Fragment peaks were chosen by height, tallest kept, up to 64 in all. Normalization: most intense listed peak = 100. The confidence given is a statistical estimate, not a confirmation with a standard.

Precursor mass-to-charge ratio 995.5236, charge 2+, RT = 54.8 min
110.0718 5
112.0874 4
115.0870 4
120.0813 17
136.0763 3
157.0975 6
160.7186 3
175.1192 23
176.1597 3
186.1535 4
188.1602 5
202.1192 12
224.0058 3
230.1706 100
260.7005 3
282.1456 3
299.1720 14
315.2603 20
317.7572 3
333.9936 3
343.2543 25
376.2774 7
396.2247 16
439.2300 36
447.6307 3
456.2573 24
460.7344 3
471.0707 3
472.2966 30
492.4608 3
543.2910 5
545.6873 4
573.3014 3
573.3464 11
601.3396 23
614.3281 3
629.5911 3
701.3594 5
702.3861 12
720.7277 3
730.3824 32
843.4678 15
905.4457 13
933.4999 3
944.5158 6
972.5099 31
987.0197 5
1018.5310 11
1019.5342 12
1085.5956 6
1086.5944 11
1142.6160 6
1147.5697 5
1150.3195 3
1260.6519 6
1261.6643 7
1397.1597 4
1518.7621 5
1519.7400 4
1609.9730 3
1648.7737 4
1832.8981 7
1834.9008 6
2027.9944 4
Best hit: [+229.1629]-LEEELELGFSASPPSR
Confidence in the match: confident
Could also be: none in contention
Modified residues: a TMT 6/10/11-plex tag on the N-terminus
Molecular formula: C85[13C]4H141N20[15N]O30
Precursor mass error: +3.5 ppm
Matched intensity: 73%
Backbone bonds with an ion: 13 of 15
Measured neutral mass: 1989.033 Da
Peaks accounted for:
110.0718 5 unassigned
112.0874 4 immonium R-17
115.0870 4 unassigned
120.0813 17 immonium F
136.0763 3 unassigned
157.0975 6 unassigned
160.7186 3 unassigned
175.1192 23 y1
176.1597 3 unassigned
186.1535 4 unassigned
188.1602 5 unassigned
202.1192 12 unassigned
224.0058 3 unassigned
230.1706 100 tag ion
260.7005 3 unassigned
282.1456 3 int. SPP
299.1720 14 unassigned
315.2603 20 a1
317.7572 3 unassigned
333.9936 3 unassigned
343.2543 25 b1
376.2774 7 unassigned
396.2247 16 unassigned
439.2300 36 y4-17
447.6307 3 unassigned
456.2573 24 y4
460.7344 3 unassigned
471.0707 3 unassigned
472.2966 30 b2
492.4608 3 unassigned
543.2910 5 y5
545.6873 4 unassigned
573.3014 3 unassigned
573.3464 11 a3
601.3396 23 b3
614.3281 3 y6
629.5911 3 unassigned
701.3594 5 y7
702.3861 12 a4
720.7277 3 unassigned
730.3824 32 b4
843.4678 15 b5
905.4457 13 y9
933.4999 3 unassigned
944.5158 6 a6
972.5099 31 b6
987.0197 5 unassigned
1018.5310 11 y10
1019.5342 12 y10 13C
1085.5956 6 b7
1086.5944 11 unassigned
1142.6160 6 b8
1147.5697 5 y11
1150.3195 3 unassigned
1260.6519 6 y12
1261.6643 7 y12 13C
1397.1597 4 unassigned
1518.7621 5 unassigned
1519.7400 4 unassigned
1609.9730 3 unassigned
1648.7737 4 unassigned
1832.8981 7 unassigned
1834.9008 6 unassigned
2027.9944 4 unassigned

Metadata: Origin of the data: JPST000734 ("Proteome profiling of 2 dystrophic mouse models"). Source organism: Mus musculus. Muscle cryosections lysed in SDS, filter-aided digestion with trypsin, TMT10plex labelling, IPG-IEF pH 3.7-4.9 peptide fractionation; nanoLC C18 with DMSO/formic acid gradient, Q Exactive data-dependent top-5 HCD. Sample details: strain: C57BL/6 background; material: tibialis anterior muscle; health: mixed: healthy and Duchenne muscular dystrophy models; time: 80 weeks of age; multiplexed genotypes: wild type, mdx, mdx52 (3 mice each); fraction: IEF fraction 72. Digestion protease: trypsin. How were the spectra acquired? On Q Exactive, using HCD.